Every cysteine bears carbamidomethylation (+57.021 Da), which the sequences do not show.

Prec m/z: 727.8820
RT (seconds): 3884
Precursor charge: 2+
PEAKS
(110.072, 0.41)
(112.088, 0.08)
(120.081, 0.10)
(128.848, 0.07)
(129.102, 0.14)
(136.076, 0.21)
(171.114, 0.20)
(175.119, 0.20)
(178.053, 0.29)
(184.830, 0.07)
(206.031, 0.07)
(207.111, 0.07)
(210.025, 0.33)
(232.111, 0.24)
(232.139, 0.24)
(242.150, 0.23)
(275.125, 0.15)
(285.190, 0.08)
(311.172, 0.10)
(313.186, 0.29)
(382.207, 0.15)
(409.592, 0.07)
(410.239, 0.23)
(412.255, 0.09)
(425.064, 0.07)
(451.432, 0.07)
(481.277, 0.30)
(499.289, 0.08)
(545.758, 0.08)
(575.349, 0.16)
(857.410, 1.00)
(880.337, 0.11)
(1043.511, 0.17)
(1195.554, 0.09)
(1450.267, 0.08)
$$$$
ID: VAAAVSVPPASSADGR, near certain, 99%
Modifications: none
Elemental formula: C61H103N19O22
Matched intensity: 47%
Cleavages seen: 8 of 15
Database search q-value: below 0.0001
From protein: Uncharacterized protein (LtaPh_0304900, A0A640KCT2)
Location: 1943-1958
Species: Leishmania tarentolae
Order not shown by the fragments: V1-A2, P8-D14
Matched peaks: 112.088 = imm. R-NH3; 171.114 = b2; 175.119 = y1; 232.139 = y2; 242.150 = b3; 285.190 = a4; 313.186 = b4; 412.255 = b5; 481.277 = b6-H2O; 499.289 = b6; 857.410 = y9; 1043.511 = y11

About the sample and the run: The study covers Leishmania tarentolae and Trypanosoma cruzi cruzi. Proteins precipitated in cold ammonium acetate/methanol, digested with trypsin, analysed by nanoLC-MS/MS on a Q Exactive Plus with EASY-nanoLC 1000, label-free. Enzyme used for proteolysis: trypsin. Peptides were fragmented with HCD.